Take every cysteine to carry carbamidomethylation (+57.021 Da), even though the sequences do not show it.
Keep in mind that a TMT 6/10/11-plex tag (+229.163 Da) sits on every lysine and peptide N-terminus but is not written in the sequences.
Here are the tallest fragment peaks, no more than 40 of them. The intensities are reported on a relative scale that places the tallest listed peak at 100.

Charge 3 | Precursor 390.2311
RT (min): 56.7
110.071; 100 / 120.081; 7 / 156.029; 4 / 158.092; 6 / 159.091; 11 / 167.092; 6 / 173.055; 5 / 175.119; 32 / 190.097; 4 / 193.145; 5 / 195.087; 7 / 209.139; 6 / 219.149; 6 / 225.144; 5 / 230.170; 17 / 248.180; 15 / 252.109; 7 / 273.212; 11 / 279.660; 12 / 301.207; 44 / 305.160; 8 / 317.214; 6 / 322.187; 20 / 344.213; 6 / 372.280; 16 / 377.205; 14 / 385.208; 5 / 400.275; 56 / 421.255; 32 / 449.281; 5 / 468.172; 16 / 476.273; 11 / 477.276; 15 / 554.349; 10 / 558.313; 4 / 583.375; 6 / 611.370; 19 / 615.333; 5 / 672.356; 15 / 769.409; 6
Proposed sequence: AVPGGHVFR - confident
Calculated monoisotopic mass: 1167.6716 Da
Intensity explained: 77%
Bond coverage: 8 of 8
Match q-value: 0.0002
Source protein: Hdc homolog, cell cycle regulator (Heca, Q3V1N5)
Location: 311-319
Taxon: Mus musculus
Neutral mass: 1167.671 Da
Matched peaks: y1 = 175.119, y2 = 322.187, y3 = 421.255, y4 = 558.313, y4++ = 279.660, y5 = 615.333, y6 = 672.356, y7 = 769.409, y7++ = 385.208, b1 = 301.207, b2 = 400.275, b4 = 554.349, b5 = 611.370, y1-NH3 = 158.092, y2-NH3 = 305.160, a1 = 273.212, a2 = 372.280, a5 = 583.375, int(GH-CO) = 167.092, int(GH) = 195.087, int(GGH) = 252.109, imm H = 110.071, imm F = 120.081, tag ion = 230.170

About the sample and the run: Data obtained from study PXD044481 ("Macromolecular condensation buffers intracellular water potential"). The sample material stems from Mus musculus. Conditions of this sample: material: primary lung fibroblasts; tmt channels: control, hypoosmotic, hyperosmotic, low temperature, high temperature (duplicates) mixed in one run. The digesting enzyme was trypsin. Tandem mass spectra were obtained on Q Exactive by means of HCD fragmentation.